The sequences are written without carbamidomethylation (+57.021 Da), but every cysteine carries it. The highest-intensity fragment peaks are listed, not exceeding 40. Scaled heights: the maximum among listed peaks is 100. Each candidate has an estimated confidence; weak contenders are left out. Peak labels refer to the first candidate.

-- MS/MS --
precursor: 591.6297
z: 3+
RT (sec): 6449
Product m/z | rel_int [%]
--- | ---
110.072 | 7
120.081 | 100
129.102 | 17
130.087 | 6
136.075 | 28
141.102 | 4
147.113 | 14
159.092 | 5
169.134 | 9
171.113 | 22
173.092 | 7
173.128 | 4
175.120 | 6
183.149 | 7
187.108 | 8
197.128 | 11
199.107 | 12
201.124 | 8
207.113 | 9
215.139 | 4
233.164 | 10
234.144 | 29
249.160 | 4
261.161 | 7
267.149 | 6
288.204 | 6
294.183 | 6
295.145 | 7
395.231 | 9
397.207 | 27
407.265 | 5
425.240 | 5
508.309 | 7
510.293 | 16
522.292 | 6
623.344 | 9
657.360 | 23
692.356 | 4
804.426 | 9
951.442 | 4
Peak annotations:
imm. F	120.08
y1-18	129.10
y1-17	130.09
imm. Y	136.08
y1	147.11
int PV-28	169.13
a2	171.11
int PV	197.13
b2	199.11
int FL-28	233.16
y2	234.14
int FL	261.16
int FF-28	267.15
int PPV	294.18
int FF	295.15
b4	395.23
y3	397.21
int PPVL	407.27
int PVLD	425.24
b5	508.31
y4	510.29
int PPVLD	522.29
b6	623.34
y5	657.36
b7-18	692.36
y6	804.43
b10-18	951.44
ID: TPPVLDSDGSFFLYSK - 0.99
Modified residues: none
Formula: C83H121N17O26
Share of listed intensity explained: 84%
Backbone bonds with an ion: 10 of 15
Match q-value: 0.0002
Neutral mass: 1771.867 Da
Stretches of unproven order: T1-P2, P3-V4, S7-S10

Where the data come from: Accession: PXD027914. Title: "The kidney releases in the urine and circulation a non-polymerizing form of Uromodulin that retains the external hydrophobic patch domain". The specimen is from Homo sapiens. The sample: material: urine; method: Orbitrap Exploris 480, FAIMS 3 compensation voltages, 180 min gradient. The protease used was trypsin. The method of fragmentation was HCD.